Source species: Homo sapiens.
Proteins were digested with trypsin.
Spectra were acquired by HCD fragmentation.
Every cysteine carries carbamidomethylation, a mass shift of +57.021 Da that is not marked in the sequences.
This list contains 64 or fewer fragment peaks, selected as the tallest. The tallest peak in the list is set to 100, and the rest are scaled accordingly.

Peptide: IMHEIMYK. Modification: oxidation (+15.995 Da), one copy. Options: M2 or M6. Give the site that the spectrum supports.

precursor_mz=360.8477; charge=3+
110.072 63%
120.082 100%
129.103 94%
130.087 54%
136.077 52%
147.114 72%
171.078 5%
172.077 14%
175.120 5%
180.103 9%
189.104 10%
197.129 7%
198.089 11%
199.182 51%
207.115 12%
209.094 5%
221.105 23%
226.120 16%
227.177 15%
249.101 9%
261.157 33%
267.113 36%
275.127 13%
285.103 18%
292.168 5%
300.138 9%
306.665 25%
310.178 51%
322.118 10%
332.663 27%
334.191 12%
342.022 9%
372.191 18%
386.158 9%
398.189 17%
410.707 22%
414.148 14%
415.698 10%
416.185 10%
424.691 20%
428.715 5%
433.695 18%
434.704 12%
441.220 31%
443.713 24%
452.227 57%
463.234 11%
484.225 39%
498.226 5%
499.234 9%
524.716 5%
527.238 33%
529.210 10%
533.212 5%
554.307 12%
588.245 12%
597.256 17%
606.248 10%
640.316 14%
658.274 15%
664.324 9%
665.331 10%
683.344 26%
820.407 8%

The modification is placed on M2, which gives IM[Oxidation]HEIMYK. The fragment evidence, y(6)^2 at 410.707, y(3) at 441.220 and y(5) at 683.344, agrees with M2 but not with M6.

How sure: 99%
Fragment ions: 129.103 is y(1)-H2O, 147.114 is y(1), 110.072 is H immonium, 452.227 is y(7)-CH4SO^2, 130.087 is y(1)-NH3, 136.077 is Y immonium, 310.178 is y(2), 484.225 is y(7)^2, 441.220 is y(3), 683.344 is y(5), 410.707 is y(6)^2, 398.189 is b(3), 640.316 is b(5), 414.148 is int(M[Oxidation]HE), 334.191 is b(3)-CH4SO, 554.307 is y(4), 463.234 is b(4)-CH4SO, 665.331 is y(5)-H2O, 820.407 is y(6), 197.129 is b(2)-CH4SO, 292.168 is y(2)-H2O